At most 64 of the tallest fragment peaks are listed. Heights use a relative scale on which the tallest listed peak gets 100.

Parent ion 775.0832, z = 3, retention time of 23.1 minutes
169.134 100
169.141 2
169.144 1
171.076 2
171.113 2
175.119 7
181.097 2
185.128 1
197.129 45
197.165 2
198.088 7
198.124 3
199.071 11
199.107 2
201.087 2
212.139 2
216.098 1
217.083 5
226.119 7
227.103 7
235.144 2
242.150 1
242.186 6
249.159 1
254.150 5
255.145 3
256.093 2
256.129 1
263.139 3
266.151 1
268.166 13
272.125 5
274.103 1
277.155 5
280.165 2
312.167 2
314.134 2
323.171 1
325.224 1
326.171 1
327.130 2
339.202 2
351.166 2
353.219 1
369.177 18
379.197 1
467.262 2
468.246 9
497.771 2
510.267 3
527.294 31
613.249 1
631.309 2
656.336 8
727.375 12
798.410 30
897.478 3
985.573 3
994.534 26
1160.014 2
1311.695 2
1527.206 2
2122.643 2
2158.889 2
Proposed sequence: IKPVGDVYLAGSEPVAAEPTGPR (prob. 90%)
Share of listed intensity explained: 48%
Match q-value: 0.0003
Order not shown by the fragments: I1-K2, P3-L9, A10-E13, P19-P22
Identified fragments:
y1: 175.119
int. AGS-H2O: 198.088
int. AGS: 216.098
int. LAG: 242.150
b2: 242.186
int. PVG: 254.150
y2-NH3: 255.145
int. GSE-H2O: 256.093
int. PTG: 256.129
int. PVA: 268.166
int. VGD: 272.125
int. GSE: 274.103
y3-NH3: 312.167
int. SEP: 314.134
int. KPV: 325.224
int. EPV: 326.171
int. PVAA: 339.202
int. PVGD: 369.177
int. PVGDV: 468.246
y10^2: 497.771
y5-NH3: 510.267
y5: 527.294
int. PVGDVY: 631.309
y6: 656.336
y7: 727.375
y8: 798.410
y9: 897.478
b9: 985.573
y10: 994.534
b13-H2O: 1311.695

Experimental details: Derived from Vibrio anguillarum. The sample was digested using trypsin. Mass spectrometer: Q Exactive. Fragmentation method: HCD.